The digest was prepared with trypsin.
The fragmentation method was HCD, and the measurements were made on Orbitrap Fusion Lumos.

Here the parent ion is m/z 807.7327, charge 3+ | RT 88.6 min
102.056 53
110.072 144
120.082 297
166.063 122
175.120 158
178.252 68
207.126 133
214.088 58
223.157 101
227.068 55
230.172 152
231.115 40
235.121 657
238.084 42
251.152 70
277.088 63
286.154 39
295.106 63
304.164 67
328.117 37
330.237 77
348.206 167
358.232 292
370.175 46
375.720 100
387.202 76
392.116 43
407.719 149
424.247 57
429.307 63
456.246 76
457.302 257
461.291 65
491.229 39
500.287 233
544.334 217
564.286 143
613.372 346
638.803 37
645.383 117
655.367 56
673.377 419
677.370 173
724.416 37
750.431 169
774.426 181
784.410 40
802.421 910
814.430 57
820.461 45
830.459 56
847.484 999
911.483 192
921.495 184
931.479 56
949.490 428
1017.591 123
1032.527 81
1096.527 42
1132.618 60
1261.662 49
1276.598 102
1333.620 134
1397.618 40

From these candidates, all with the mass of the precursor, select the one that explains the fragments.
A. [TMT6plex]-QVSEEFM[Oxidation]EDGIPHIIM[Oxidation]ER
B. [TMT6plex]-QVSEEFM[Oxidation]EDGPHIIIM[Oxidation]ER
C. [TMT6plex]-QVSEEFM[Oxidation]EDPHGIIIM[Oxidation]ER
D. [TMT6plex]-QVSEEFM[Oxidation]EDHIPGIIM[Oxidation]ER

[TMT6plex]-QVSEEFM[Oxidation]EDGIPHIIM[Oxidation]ER, listed as A. Totals of matched b and y ions: 16 for A, 12 for B, 13 for C and 11 for D.

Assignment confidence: confident
Fragment annotation:
847.48 y7-CH4SO
802.42 b5
235.12 internal-PH
949.49 b6
673.38 b4
613.37 y5-CH4SO
120.08 imm F
358.23 b1
457.30 b2
500.29 y4-CH4SO
544.33 b3
911.48 y7
921.50 a6
774.43 a5
677.37 y5
750.43 y6-CH4SO
348.21 internal-IPH
175.12 y1
230.17 whole tag
407.72 y6^2+
110.07 imm H
564.29 y4
1333.62 b10-CH4SO
207.13 internal-PH-CO
1017.59 y9-CH4SO
645.38 a4
1276.60 b9-CH4SO
223.16 internal-HI-CO
375.72 y6-CH4SO^2+
1032.53 b7-CH4SO
330.24 a1
456.25 y7^2+
387.20 y3-CH4SO
251.15 internal-HI
304.16 y2
461.29 internal-IPHI
429.31 a2
277.09 internal-M[Oxidation]E
1132.62 y10-CH4SO
814.43 y6
424.25 y7-CH4SO^2+
931.48 b6-H2O
655.37 b4-H2O
102.06 imm E
1261.66 y11-CH4SO
392.12 internal-M[Oxidation]ED
1096.53 b7
1397.62 b10
784.41 b5-H2O
286.15 y2-H2O